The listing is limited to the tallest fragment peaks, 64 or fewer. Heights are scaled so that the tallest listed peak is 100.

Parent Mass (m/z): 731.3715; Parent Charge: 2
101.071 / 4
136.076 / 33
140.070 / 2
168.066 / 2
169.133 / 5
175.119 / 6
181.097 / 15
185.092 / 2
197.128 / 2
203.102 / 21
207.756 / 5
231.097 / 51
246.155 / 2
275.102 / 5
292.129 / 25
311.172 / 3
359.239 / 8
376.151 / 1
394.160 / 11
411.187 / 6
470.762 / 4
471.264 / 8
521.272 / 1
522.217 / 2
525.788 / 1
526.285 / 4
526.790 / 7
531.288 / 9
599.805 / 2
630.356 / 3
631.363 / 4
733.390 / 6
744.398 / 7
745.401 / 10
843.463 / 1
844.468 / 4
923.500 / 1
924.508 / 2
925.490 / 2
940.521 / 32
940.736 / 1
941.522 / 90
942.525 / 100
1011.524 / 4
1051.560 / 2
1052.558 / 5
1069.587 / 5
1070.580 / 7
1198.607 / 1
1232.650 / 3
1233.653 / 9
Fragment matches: 175.119 y1 | 246.155 y2 | 359.239 y3 | 531.288 y5 | 630.356 y6 | 744.398 y7 | 843.463 y8 | 940.521 y9 | 470.762 y9^2 | 231.097 b2 | 394.160 b3 | 522.217 b4 | 923.500 y9-17 | 1051.560 y10-17 | 525.788 y10-18^2 | 526.285 y10-17^2 | 376.151 b3-18 | 203.102 a2 | 311.172 PVN internal | 101.071 Q immonium | 136.076 Y immonium
Likeliest peptide: TEYQPVNVGDIAR (confidence 99%)
Formula: C63H100N18O22 | Calculated mass: 1460.7260 Da | Error: +1.7 ppm | Bonds covered: 10 of 12 | Protein: Large ribosomal subunit protein uL15 (rplO, A0A9R0NRC2) | Taxon: Amycolatopsis mediterranei

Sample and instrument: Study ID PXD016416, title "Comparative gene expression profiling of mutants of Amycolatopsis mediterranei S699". Taxonomy: Amycolatopsis mediterranei S699. Experimental condition: material: cells. Proteins were proteolysed with trypsin. Data were collected on Q Exactive.